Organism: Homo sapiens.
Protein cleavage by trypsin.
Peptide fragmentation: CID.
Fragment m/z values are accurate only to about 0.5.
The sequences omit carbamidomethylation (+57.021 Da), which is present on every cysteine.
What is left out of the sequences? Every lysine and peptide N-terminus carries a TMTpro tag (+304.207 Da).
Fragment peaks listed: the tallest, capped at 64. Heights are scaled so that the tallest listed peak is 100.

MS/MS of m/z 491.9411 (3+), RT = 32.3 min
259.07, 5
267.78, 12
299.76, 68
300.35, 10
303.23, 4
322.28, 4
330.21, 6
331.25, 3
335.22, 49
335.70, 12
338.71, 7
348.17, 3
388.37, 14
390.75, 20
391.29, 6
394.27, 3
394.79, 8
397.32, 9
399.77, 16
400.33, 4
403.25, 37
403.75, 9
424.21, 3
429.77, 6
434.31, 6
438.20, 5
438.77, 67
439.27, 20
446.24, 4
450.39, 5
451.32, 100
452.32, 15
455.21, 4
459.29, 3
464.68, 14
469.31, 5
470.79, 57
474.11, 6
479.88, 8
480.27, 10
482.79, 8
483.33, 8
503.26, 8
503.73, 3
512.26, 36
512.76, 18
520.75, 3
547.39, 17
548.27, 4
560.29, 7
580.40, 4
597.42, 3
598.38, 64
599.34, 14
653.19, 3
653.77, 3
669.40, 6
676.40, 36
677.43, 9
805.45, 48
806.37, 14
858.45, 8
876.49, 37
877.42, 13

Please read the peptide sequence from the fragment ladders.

The precursor appears at m/z 491.9411 with charge 3+; its neutral mass is 1472.801 Da.

We read the y series from the C-terminus, starting from water plus a proton (19.018):
y1 451.32: +432.30 = K(+304.21)
y2 598.38: +147.06 = maybe F, or M(+15.99)
y3 669.40: +71.02 = A
How far from the last y ion to MH+? 804.41 = a stretch that the mass alone does not identify

b ladder from the N-terminus, baseline proton = 1.007:
b2 547.39: +546.38 = a gap consistent with E + L/I, or N + Q, after taking off the terminal +304.21
b3 676.40: +129.01 = E
b4 805.45: +129.05 = E
b5 876.49: +71.04 = A
Mass difference, last b ion to MH+ minus H2O: 579.31 = a gap consistent with F + K(+304.21), or K(+304.21) + M(+15.99)

These singly charged ions give only part of the sequence: [gap 546.38]EEA[gap 147.06]K.

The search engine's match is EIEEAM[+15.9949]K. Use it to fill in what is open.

546.38 = [+304.2071]-EI (calculated 546.334)
147.06 = M[+15.9949] (calculated 147.035)
Calculated mass 1472.804 Da; observed 1472.801 Da.

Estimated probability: 0.99
Marked peaks:
y2^2+: 299.76
y3^2+: 335.22
y4-H2O^2+: 390.75
y4^2+: 399.77
b4^2+: 403.25
b5^2+: 438.77
y1: 451.32
y1 M+1: 452.32
y5^2+: 464.68
b6-H2O^2+: 503.26
b6^2+: 512.26
y6^2+: 520.75
b2: 547.39
b2 M+1: 548.27
y2-H2O: 580.40
y2: 598.38
y2 M+1: 599.34
y3: 669.40
b3: 676.40
b3 M+1: 677.43
b4: 805.45
b4 M+1: 806.37
b5-H2O: 858.45
b5: 876.49
b5 M+1: 877.42